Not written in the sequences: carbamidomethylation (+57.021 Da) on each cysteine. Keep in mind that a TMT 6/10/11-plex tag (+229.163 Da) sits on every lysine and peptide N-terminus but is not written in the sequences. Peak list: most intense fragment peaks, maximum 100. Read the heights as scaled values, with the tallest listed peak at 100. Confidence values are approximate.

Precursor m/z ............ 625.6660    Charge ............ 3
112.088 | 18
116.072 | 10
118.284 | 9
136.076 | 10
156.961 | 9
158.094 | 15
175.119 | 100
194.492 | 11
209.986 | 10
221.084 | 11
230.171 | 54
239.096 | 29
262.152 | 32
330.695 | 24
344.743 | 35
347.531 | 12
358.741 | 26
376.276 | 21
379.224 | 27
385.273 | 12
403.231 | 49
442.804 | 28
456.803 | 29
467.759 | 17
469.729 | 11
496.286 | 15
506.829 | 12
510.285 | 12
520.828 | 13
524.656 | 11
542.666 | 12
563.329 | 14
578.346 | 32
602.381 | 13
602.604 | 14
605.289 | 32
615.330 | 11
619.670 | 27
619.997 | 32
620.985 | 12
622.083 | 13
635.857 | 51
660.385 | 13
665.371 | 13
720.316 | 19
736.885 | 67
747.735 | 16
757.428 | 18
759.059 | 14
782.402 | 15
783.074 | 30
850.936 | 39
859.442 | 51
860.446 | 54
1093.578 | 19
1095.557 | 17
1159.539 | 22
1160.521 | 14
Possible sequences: {"KEPVQDDSDLDR": "99%"}
Molecular formula: C73[13C]8H133N19[15N]2O29 | Theoretical neutral mass: 1873.9787 Da | Mass error: -1.4 ppm | Share of listed intensity explained: 46% | Cleavages seen: 7 of 11 | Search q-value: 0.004 | Taxon: Mus musculus | Neutral mass: 1873.976 Da | Residues whose order the peaks leave open: K1-E2, P3-V4, S8-D9, L10-D11
Matched peaks: 112.088 immonium R-NH3; 158.094 y1-NH3; 175.119 y1; 230.171 cleaved tag; 358.741 b2 2+; 403.231 y3; 456.803 b4 2+; 520.828 b5 2+; 578.346 b6 2+; 605.289 y5; 619.670 precursor-H2O 3+; 619.997 precursor-NH3 3+; 635.857 b7 2+; 720.316 y6; 736.885 b9 2+; 850.936 b11 2+; 1159.539 y10

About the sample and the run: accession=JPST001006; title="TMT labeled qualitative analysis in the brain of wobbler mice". Species of origin: Mus musculus. The study compares brain proteomes of wobbler mice, a model of amyotrophic lateral sclerosis (ALS), with wild-type littermates. Samples were TMT-labelled, pooled and fractionated at high pH; each run is one fraction of the pooled mixture. Sample conditions: material: brain; tmt mix: wobbler and wild type; fraction: 5. Protease for the digest: trypsin. The instrument was Q Exactive.